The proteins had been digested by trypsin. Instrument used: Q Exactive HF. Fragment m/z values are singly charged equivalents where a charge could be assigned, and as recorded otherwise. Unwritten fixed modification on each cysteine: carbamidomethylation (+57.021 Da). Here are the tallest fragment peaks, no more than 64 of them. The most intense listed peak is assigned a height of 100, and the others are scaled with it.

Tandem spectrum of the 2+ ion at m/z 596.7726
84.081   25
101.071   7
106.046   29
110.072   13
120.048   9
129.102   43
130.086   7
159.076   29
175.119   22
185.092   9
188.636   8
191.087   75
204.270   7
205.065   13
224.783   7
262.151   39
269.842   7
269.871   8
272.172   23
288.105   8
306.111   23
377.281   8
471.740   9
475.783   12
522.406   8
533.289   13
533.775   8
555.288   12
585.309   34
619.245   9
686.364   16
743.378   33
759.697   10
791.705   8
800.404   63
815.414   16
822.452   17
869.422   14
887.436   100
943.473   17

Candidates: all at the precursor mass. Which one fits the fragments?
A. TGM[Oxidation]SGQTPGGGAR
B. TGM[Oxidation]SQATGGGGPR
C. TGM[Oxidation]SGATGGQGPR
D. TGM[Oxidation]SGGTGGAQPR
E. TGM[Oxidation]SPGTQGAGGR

D. Looking at matched b and y ions, we get 6 for A, 6 for B, 7 for C, 9 for D and 5 for E.

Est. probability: 0.99
Peak identities:
- immonium Q, 101.071
- b2, 159.076
- y1, 175.119
- internal-GM[Oxidation], 205.065
- y2, 272.172
- b3-H2O, 288.105
- b3, 306.111
- y6, 585.309
- y7, 686.364
- y8, 743.378
- y9, 800.404
- y10-H2O, 869.422
- y10, 887.436